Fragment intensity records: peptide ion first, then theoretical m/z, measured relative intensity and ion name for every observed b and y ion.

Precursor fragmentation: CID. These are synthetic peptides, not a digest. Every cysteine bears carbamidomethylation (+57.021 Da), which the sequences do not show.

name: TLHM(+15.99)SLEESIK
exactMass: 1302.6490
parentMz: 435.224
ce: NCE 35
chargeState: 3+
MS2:
147.113 (4) (y1)
174.118 (1) (y3²⁺)
215.139 (5) (b2)
238.639 (1) (y4²⁺)
250.120 (1) (b4²⁺)
260.197 (2) (y2)
293.636 (4) (b5²⁺)
303.161 (3) (y5²⁺)
347.229 (10) (y3)
350.178 (26) (b6²⁺)
352.198 (3) (b3)
359.703 (3) (y6²⁺)
403.219 (1) (y7²⁺)
414.700 (21) (b7²⁺)
476.271 (37) (y4)
479.221 (2) (b8²⁺)
499.233 (3) (b4)
522.737 (2) (b9²⁺)
545.266 (29) (y9²⁺)
579.279 (2) (b10²⁺)
586.265 (12) (b5)
601.808 (15) (y10²⁺)
605.314 (100) (y5)
699.349 (6) (b6)
718.398 (4) (y6)
805.430 (1) (y7)
828.392 (2) (b7)
952.466 (1) (y8)
957.435 (1) (b8)
1044.467 (1) (b9)

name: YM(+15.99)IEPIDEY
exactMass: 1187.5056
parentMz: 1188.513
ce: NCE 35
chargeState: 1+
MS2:
424.190 (2) (b3)
426.151 (2) (y3)
539.235 (1) (y4)
553.233 (13) (b4)
636.288 (100) (y5)
650.285 (2) (b5)
763.370 (27) (b6)
765.330 (11) (y6)
878.396 (26) (b7)
878.414 (26) (y7)
1007.439 (48) (b8)
1025.450 (1) (y8)

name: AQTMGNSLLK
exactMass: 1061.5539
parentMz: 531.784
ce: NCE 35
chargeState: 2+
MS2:
200.103 (27) (b2)
260.197 (3) (y2)
287.682 (1) (y5²⁺)
301.151 (11) (b3)
316.192 (1) (y6²⁺)
373.281 (1) (y3)
381.713 (1) (y7²⁺)
432.191 (9) (b4)
432.236 (9) (y8²⁺)
460.313 (3) (y4)
489.213 (1) (b5)
496.266 (4) (y9²⁺)
574.356 (2) (y5)
603.255 (1) (b6)
631.377 (22) (y6)
690.288 (1) (b7)
762.418 (24) (y7)
803.372 (2) (b8)
863.466 (100) (y8)
916.456 (5) (b9)

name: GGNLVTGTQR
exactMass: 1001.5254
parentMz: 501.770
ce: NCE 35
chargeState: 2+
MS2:
175.119 (1) (y1)
229.093 (9) (b3)
303.178 (3) (y2)
331.185 (1) (y6²⁺)
342.177 (23) (b4)
387.727 (1) (y7²⁺)
404.225 (6) (y3)
441.246 (37) (b5)
444.749 (4) (y8²⁺)
461.247 (34) (y4)
473.259 (1) (y9²⁺)
542.293 (18) (b6)
562.294 (100) (y5)
599.315 (3) (b7)
661.363 (59) (y6)
700.362 (1) (b8)
774.447 (4) (y7)
828.421 (2) (b9)
888.490 (1) (y8)

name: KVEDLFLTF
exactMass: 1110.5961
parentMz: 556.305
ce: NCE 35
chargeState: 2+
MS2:
166.086 (21) (y1)
228.171 (1) (b2)
267.134 (64) (y2)
293.166 (1) (b5²⁺)
357.213 (7) (b3)
366.700 (1) (b6²⁺)
380.218 (27) (y3)
423.242 (5) (b7²⁺)
472.240 (5) (b4)
473.766 (67) (b8²⁺)
527.286 (46) (y4)
585.324 (52) (b5)
640.370 (3) (y5)
732.393 (52) (b6)
755.397 (6) (y6)
845.477 (100) (b7)
884.440 (2) (y7)
946.524 (89) (b8)
983.508 (1) (y8)

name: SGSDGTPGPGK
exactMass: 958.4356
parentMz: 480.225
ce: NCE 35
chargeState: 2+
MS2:
145.061 (3) (b2)
147.113 (1) (y1)
204.134 (3) (y2)
228.134 (1) (y5²⁺)
232.093 (7) (b3)
301.187 (8) (y3)
307.169 (1) (y7²⁺)
347.120 (19) (b4)
358.208 (7) (y4)
364.682 (2) (y8²⁺)
404.141 (4) (b5)
408.198 (21) (y9²⁺)
436.709 (4) (y10²⁺)
455.261 (100) (y5)
505.189 (24) (b6)
556.309 (10) (y6)
602.242 (1) (b7)
613.330 (30) (y7)
659.263 (5) (b8)
728.357 (16) (y8)
756.316 (1) (b9)
813.337 (4) (b10)
815.389 (12) (y9)
872.411 (1) (y10)

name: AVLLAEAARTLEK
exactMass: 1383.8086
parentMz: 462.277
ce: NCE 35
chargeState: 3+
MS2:
147.113 (1) (y1)
171.113 (6) (b2)
276.155 (1) (y2)
284.197 (3) (b3)
323.698 (1) (y5²⁺)
359.216 (1) (y6²⁺)
389.239 (1) (y3)
394.735 (1) (y7²⁺)
397.281 (2) (b4)
448.272 (1) (b9²⁺)
468.318 (1) (b5)
490.287 (1) (y4)
494.775 (8) (y9²⁺)
498.795 (1) (b10²⁺)
551.317 (16) (y10²⁺)
597.361 (1) (b6)
607.859 (100) (y11²⁺)
619.859 (1) (b12²⁺)
646.388 (1) (y5)
657.393 (1) (y12²⁺)
668.398 (1) (b7)
717.425 (1) (y6)
739.435 (1) (b8)
788.462 (1) (y7)
895.536 (1) (b9)
917.505 (1) (y8)
996.584 (1) (b10)
1109.668 (1) (b11)

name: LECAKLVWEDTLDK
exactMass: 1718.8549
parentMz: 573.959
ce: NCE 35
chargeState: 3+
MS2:
188.116 (1) (y3²⁺)
243.134 (9) (b2)
262.140 (1) (y2)
296.153 (1) (y5²⁺)
358.194 (1) (b6²⁺)
360.674 (1) (y6²⁺)
375.224 (1) (y3)
403.165 (2) (b3)
407.728 (3) (b7²⁺)
453.714 (7) (y7²⁺)
474.202 (1) (b4)
476.271 (2) (y4)
500.768 (3) (b8²⁺)
503.248 (1) (y8²⁺)
559.790 (1) (y9²⁺)
565.289 (3) (b9²⁺)
591.298 (4) (y5)
602.297 (1) (b5)
622.803 (1) (b10²⁺)
623.838 (2) (y10²⁺)
659.356 (9) (y11²⁺)
673.326 (1) (b11²⁺)
715.381 (3) (b6)
720.341 (6) (y6)
729.869 (1) (b12²⁺)
739.371 (100) (y12²⁺)
787.382 (1) (b13²⁺)
803.893 (6) (y13²⁺)
814.449 (6) (b7)
906.420 (11) (y7)
1000.528 (1) (b8)
1005.489 (1) (y8)
1118.573 (1) (y9)
1129.571 (1) (b9)
1317.705 (1) (y11)
1345.646 (1) (b11)

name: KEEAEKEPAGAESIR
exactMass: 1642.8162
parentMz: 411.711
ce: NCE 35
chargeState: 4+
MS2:
175.119 (7) (y1)
188.121 (2) (y3²⁺)
194.097 (1) (b3²⁺)
239.126 (1) (b6³⁺)
252.642 (6) (y4²⁺)
258.145 (2) (b2)
282.140 (3) (b7³⁺)
288.161 (10) (y5²⁺)
288.203 (10) (y2)
294.137 (2) (b5²⁺)
314.491 (1) (b8³⁺)
316.672 (8) (y6²⁺)
338.170 (3) (b9³⁺)
352.190 (1) (y7²⁺)
353.193 (1) (y10³⁺)
357.177 (6) (b10³⁺)
358.185 (2) (b6²⁺)
375.235 (30) (y3)
380.856 (35) (b11³⁺)
387.187 (2) (b3)
396.207 (2) (y11³⁺)
422.706 (3) (b7²⁺)
423.870 (5) (b12³⁺)
452.881 (9) (b13³⁺)
458.225 (1) (b4)
462.900 (1) (y13³⁺)
465.238 (1) (y9²⁺)
471.232 (9) (b8²⁺)
490.575 (1) (b14³⁺)
504.278 (32) (y4)
505.914 (1) (y14³⁺)
506.751 (37) (b9²⁺)
529.285 (1) (y10²⁺)
535.262 (100) (b10²⁺)
570.780 (31) (b11²⁺)
575.315 (1) (y5)
587.267 (4) (b5)
593.807 (1) (y11²⁺)
629.325 (1) (y12²⁺)
632.336 (3) (y6)
635.302 (3) (b12²⁺)
678.818 (1) (b13²⁺)
703.373 (1) (y7)
715.362 (1) (b6)
735.360 (1) (b14²⁺)
800.426 (1) (y8)
844.405 (1) (b7)
941.457 (1) (b8)
1012.495 (1) (b9)

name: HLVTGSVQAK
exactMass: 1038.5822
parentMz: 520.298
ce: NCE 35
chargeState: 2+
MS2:
147.113 (1) (y1)
218.150 (2) (y2)
251.150 (44) (b2)
298.164 (1) (b6²⁺)
345.693 (1) (y7²⁺)
346.208 (1) (y3)
347.698 (1) (b7²⁺)
350.219 (9) (b3)
395.227 (1) (y8²⁺)
411.727 (1) (b8²⁺)
445.277 (1) (y4)
447.246 (1) (b9²⁺)
451.266 (2) (b4)
508.288 (1) (b5)
532.309 (1) (y5)
589.330 (8) (y6)
595.320 (2) (b6)
690.378 (36) (y7)
694.388 (2) (b7)
789.446 (100) (y8)
822.447 (5) (b8)
893.484 (4) (b9)
902.531 (18) (y9)

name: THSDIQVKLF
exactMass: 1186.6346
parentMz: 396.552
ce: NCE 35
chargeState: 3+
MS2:
120.061 (22) (b2²⁺)
163.577 (2) (b3²⁺)
166.086 (46) (y1)
204.136 (1) (y3²⁺)
221.090 (1) (b4²⁺)
239.114 (1) (b2)
253.670 (9) (y4²⁺)
277.632 (21) (b5²⁺)
279.170 (3) (y2)
317.700 (58) (y5²⁺)
326.146 (2) (b3)
341.661 (90) (b6²⁺)
374.242 (15) (y6²⁺)
391.196 (48) (b7²⁺)
407.265 (12) (y3)
441.173 (21) (b4)
455.243 (3) (b8²⁺)
475.271 (2) (y8²⁺)
506.334 (100) (y4)
511.785 (19) (b9²⁺)
543.801 (1) (y9²⁺)
554.257 (45) (b5)
634.392 (22) (y5)
682.315 (8) (b6)
781.384 (1) (b7)
909.479 (1) (b8)

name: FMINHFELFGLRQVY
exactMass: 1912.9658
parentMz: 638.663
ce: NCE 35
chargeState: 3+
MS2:
182.081 (4) (y1)
279.116 (3) (b2)
281.150 (1) (y2)
283.158 (1) (y4²⁺)
322.155 (1) (b5²⁺)
368.211 (1) (y6²⁺)
392.200 (1) (b3)
409.208 (3) (y3)
441.745 (6) (y7²⁺)
460.210 (2) (b7²⁺)
498.287 (3) (y8²⁺)
506.243 (2) (b4)
516.752 (6) (b8²⁺)
565.309 (8) (y4)
590.286 (14) (b9²⁺)
643.302 (1) (b5)
675.339 (5) (b11²⁺)
678.393 (6) (y5)
735.415 (14) (y6)
753.390 (7) (b12²⁺)
790.370 (2) (b6)
817.419 (34) (b13²⁺)
818.436 (15) (y13²⁺)
866.953 (100) (b14²⁺)
882.483 (4) (y7)
883.956 (3) (y14²⁺)
919.413 (2) (b7)
995.567 (1) (y8)
1032.497 (5) (b8)
1124.610 (1) (y9)
1179.566 (1) (b9)
1236.587 (1) (b10)